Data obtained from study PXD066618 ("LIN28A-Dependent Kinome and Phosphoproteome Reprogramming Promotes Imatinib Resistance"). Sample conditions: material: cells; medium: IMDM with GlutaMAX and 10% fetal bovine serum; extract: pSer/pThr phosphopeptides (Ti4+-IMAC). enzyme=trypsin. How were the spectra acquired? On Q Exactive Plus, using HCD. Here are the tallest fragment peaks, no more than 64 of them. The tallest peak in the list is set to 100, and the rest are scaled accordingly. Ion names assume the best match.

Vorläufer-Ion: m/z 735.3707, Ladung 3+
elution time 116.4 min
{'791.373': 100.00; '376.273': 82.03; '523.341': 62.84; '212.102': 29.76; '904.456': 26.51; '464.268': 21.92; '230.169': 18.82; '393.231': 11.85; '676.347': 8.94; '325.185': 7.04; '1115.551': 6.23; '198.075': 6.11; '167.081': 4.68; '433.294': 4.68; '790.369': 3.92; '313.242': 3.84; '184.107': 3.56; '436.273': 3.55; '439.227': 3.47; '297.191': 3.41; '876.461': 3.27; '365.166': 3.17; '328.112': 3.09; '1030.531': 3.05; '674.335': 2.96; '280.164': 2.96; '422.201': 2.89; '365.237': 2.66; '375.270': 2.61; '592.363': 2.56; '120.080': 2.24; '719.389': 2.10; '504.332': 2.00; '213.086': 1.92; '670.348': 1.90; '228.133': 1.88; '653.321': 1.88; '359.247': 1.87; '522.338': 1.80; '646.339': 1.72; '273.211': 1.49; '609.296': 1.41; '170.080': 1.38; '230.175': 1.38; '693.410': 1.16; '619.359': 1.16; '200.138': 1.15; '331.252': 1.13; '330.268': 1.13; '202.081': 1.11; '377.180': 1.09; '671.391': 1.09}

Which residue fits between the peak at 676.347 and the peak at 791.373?
The interval measures 115.026 and matches aspartate (D), residue mass 115.027.

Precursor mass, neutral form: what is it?
Neutral mass: 2203.090 Da; formula: (m/z − 1.00728) × 3.

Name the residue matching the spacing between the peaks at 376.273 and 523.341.
The peaks are 147.068 apart, matching phenylalanine (F) with residue mass 147.068.

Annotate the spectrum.
m/z 376.273: y1
m/z 523.341: y2
m/z 674.335: y3
m/z 393.231: b1
m/z 464.268: b2
m/z 676.347: b4
m/z 791.373: b5
m/z 904.456: b6
m/z 1115.551: b8
m/z 359.247: y1-17
m/z 365.237: a1
m/z 436.273: a2
m/z 876.461: a6
m/z 184.107: internal PN-28
m/z 200.138: internal NI-28
m/z 202.081: internal NS
m/z 212.102: internal PN
m/z 213.086: internal PD
m/z 228.133: internal NI
m/z 325.185: internal IPN
m/z 328.112: internal PDD
m/z 439.227: internal PNIN
m/z 120.080: immonium F
m/z 230.169: intact tag

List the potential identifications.
[TMT6plex]-YAPDDIPNINSTC[Trioxidation]FK[TMT6plex]
Confidence: 90%
Lower-ranked matches: none close